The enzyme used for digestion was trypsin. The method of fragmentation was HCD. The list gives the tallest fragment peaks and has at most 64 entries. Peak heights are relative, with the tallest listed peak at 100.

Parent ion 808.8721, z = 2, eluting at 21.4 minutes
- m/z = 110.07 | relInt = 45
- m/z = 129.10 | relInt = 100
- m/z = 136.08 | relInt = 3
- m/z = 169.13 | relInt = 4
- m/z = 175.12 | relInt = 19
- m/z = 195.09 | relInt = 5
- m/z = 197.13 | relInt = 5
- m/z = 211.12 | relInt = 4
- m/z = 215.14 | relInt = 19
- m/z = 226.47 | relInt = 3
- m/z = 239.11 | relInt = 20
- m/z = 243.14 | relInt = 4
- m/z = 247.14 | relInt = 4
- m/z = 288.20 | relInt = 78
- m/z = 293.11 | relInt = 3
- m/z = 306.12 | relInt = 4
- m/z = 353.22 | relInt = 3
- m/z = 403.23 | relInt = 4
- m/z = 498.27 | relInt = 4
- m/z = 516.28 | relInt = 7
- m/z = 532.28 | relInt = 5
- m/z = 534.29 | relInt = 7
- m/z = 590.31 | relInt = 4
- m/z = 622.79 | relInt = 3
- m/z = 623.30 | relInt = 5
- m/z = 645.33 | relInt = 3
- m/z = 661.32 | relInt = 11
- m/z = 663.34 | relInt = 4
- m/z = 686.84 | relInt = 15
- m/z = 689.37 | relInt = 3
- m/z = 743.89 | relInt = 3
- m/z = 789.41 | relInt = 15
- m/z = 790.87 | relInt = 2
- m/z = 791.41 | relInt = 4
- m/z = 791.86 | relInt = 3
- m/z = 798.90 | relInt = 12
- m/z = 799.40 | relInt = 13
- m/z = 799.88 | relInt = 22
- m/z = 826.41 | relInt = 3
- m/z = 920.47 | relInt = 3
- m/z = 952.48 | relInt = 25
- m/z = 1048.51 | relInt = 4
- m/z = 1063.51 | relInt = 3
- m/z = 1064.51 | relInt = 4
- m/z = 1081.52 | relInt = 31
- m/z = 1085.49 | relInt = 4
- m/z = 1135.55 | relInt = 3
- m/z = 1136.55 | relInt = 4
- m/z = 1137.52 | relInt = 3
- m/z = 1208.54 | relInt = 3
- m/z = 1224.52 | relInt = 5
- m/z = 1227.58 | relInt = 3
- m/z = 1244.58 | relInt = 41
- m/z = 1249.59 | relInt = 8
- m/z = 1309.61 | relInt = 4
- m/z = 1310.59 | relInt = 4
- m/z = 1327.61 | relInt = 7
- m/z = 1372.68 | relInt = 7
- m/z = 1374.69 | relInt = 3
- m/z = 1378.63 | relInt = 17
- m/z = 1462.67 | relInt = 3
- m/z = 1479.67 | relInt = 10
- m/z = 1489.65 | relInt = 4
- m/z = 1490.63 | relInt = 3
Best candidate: HTENSEETVANVMR, 99%
Modifications: none
Calculated monoisotopic mass: 1615.7260 Da
Bonds covered: 8 of 13
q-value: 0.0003
Residues whose order the peaks leave open: E6-T8, A10-M13
Interpreted peaks: 175.12: y1 | 590.31: y5 | 689.37: y6 | 1048.51: y9 | 1135.55: y10 | 1249.59: y11 | 1378.63: y12 | 1479.67: y13 | 239.11: b2 | 1462.67: y13-NH3 | 211.12: a2 | 799.88: prec-H2O²⁺ | 110.07: immonium H | 1136.55: y10+i
Probable co-eluting peptide: EIKYEYKEEDLR, 2+, precursor 807.91. Ions: 243.14: b2 | 288.20: y2 | 403.23: y3 | 532.28: y4 | 534.29: b4 | 661.32: y5 | 663.34: b5 | 789.41: y6 | 952.48: y7 | 1081.52: y8 | 1244.58: y9 | 1327.61: b10 | 1372.68: y10